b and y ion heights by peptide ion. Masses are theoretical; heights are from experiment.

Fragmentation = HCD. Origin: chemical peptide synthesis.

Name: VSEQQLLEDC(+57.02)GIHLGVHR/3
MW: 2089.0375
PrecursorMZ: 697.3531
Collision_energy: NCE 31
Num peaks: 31
175.119 999 y(1)
187.108 268 b(2)
312.178 187 y(2)
316.150 73 b(3)
359.709 48 y(6)^2
411.246 175 y(3)
444.209 138 b(4)
444.762 24 y(8)^2
468.268 383 y(4)
524.777 347 y(9)^2
572.267 32 b(5)
581.352 315 y(5)
582.291 802 y(10)^2
646.812 710 y(11)^2
685.352 83 b(6)
703.354 876 y(12)^2
718.411 507 y(6)
755.354 43 b(13)^2
759.896 597 y(13)^2
798.436 8 b(7)
823.925 91 y(14)^2
831.495 25 y(7)
888.516 162 y(8)
952.476 46 y(16)^2
958.470 13 b(17)^2
995.992 350 y(17)^2
1042.505 21 b(9)
1048.547 118 y(9)
1163.574 416 y(10)
1292.616 30 y(11)
1405.700 37 y(12)

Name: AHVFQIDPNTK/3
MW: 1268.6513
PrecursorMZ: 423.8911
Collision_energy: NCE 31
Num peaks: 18
147.113 196 y(1)
209.103 492 b(2)
230.132 271 y(4)^2
248.160 150 y(2)
287.645 10 y(5)^2
292.153 161 b(5)^2
308.172 429 b(3)
344.187 6 y(6)^2
348.695 12 b(6)^2
362.203 95 y(3)
455.240 256 b(4)
459.256 999 y(4)
531.285 13 y(9)^2
574.283 376 y(5)
583.299 345 b(5)
687.367 126 y(6)
696.383 70 b(6)
811.410 8 b(7)

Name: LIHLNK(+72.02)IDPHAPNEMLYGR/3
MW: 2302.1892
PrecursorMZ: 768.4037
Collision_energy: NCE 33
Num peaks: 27
175.119 126 y(1)
227.175 57 b(2)
232.140 76 y(2)
364.234 333 b(3)
395.204 33 y(3)
477.318 68 b(4)
490.237 33 y(8)^2
508.288 37 y(4)
525.755 25 y(9)^2
591.361 47 b(5)
594.285 128 y(10)^2
627.354 56 b(10)^2
639.328 63 y(5)
642.811 439 y(11)^2
768.371 40 y(6)
856.925 22 y(14)^2
882.414 49 y(7)
904.561 52 b(7)
913.946 62 y(15)^2
970.488 38 y(16)^2
979.467 999 y(8)
1019.588 263 b(8)
1039.018 58 y(17)^2
1050.504 544 y(9)
1187.563 54 y(10)
1284.615 186 y(11)
1399.642 37 y(12)

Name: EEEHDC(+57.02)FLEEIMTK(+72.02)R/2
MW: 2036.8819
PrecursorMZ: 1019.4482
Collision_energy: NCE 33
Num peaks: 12
175.119 623 y(1)
259.092 143 b(2)
375.235 249 y(2)
476.283 358 y(3)
525.194 245 b(4)
607.323 519 y(4)
640.221 432 b(5)
720.407 510 y(5)
849.450 614 y(6)
978.492 999 y(7)
1091.577 850 y(8)
1238.645 789 y(9)

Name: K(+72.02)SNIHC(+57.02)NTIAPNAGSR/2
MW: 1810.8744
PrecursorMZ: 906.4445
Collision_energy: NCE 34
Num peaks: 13
175.119 161 y(1)
288.155 389 b(2)
319.172 196 y(3)
390.210 80 y(4)
402.198 651 b(3)
504.252 71 y(5)
515.282 283 b(4)
601.305 999 y(6)
652.341 326 b(5)
672.342 872 y(7)
785.426 285 y(8)
886.474 279 y(9)
1000.517 617 y(10)

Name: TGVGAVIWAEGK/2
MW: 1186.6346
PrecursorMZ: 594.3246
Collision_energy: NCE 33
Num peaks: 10
147.113 265 y(1)
159.076 13 b(2)
204.134 11 y(2)
258.145 367 b(3)
315.166 62 b(4)
333.177 53 y(3)
386.203 108 b(5)
485.272 70 b(6)
598.356 31 b(7)
873.483 999 y(8)

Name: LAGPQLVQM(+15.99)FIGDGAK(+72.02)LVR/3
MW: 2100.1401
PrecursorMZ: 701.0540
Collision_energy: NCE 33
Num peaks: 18
175.119 480 y(1)
185.128 76 b(2)
242.150 61 b(3)
274.187 53 y(2)
339.203 32 b(4)
387.271 69 y(3)
467.261 82 b(5)
580.345 107 b(6)
587.388 63 y(4)
679.414 89 b(7)
715.446 299 y(6)
807.472 130 b(8)
830.473 82 y(7)
887.495 999 y(8)
954.508 145 b(9)
1000.579 172 y(9)
1101.576 91 b(10)
1147.647 62 y(10)

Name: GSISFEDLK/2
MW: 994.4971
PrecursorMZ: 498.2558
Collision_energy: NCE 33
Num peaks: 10
145.061 71 b(2)
147.113 305 y(1)
258.145 33 b(3)
260.197 405 y(2)
345.177 49 b(4)
375.224 163 y(3)
504.266 136 y(4)
651.335 282 y(5)
738.367 999 y(6)
851.451 96 y(7)

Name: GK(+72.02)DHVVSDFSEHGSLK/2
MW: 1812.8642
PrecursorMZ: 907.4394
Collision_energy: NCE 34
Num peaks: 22
147.113 216 y(1)
258.145 172 b(2)
347.229 127 y(3)
373.172 102 b(3)
404.250 364 y(4)
510.231 684 b(4)
541.309 315 y(5)
609.299 646 b(5)
670.352 109 y(6)
705.818 168 b(12)^2
708.367 385 b(6)
734.329 250 b(13)^2
757.384 95 y(7)
777.845 281 b(14)^2
795.400 120 b(7)
904.452 254 y(8)
910.427 169 b(8)
1019.479 117 y(9)
1106.511 559 y(10)
1205.580 999 y(11)
1273.570 230 b(11)
1304.648 452 y(12)

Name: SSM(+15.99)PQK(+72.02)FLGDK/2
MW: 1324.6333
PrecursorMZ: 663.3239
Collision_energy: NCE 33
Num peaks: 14
147.113 154 y(1)
175.071 53 b(2)
262.140 52 y(2)
319.161 217 y(3)
322.107 94 b(3)
432.245 128 y(4)
502.774 245 y(8)^2
576.292 53 y(9)^2
579.314 191 y(5)
779.430 201 y(6)
907.488 70 y(7)
1004.541 999 y(8)
1064.508 22 b(9)
1151.577 22 y(9)

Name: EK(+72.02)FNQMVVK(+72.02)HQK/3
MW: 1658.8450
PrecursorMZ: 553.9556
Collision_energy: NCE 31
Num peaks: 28
138.089 19 y(2)^2
147.113 480 y(1)
275.171 210 y(2)
296.142 144 b(4)^2
306.677 18 y(4)^2
330.166 348 b(2)
356.211 195 y(5)^2
360.172 111 b(5)^2
405.745 65 y(6)^2
412.230 579 y(3)
425.692 21 b(6)^2
471.265 82 y(7)^2
477.234 41 b(3)
535.295 249 y(8)^2
591.277 120 b(4)
592.316 436 y(9)^2
612.346 678 y(4)
665.850 356 y(10)^2
711.415 999 y(5)
719.336 592 b(5)
757.377 44 b(11)^2
765.909 6 y(11)^2
810.483 922 y(6)
850.376 88 b(6)
941.524 369 y(7)
949.445 22 b(7)
1069.582 41 y(8)
1183.625 13 y(9)

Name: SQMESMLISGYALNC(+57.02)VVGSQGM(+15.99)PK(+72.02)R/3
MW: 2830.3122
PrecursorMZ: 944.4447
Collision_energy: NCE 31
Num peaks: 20
175.119 354 y(1)
216.098 585 b(2)
347.138 115 b(3)
472.288 999 y(3)
476.181 153 b(4)
563.213 44 b(5)
619.323 93 y(4)
676.345 313 y(5)
694.253 12 b(6)
802.898 19 y(14)^2
804.403 64 y(6)
807.338 135 b(7)
891.435 94 y(7)
920.422 75 b(8)
948.457 519 y(8)
1047.525 249 y(9)
1227.538 169 b(11)
1298.576 84 b(12)
1306.624 75 y(11)
1420.667 14 y(12)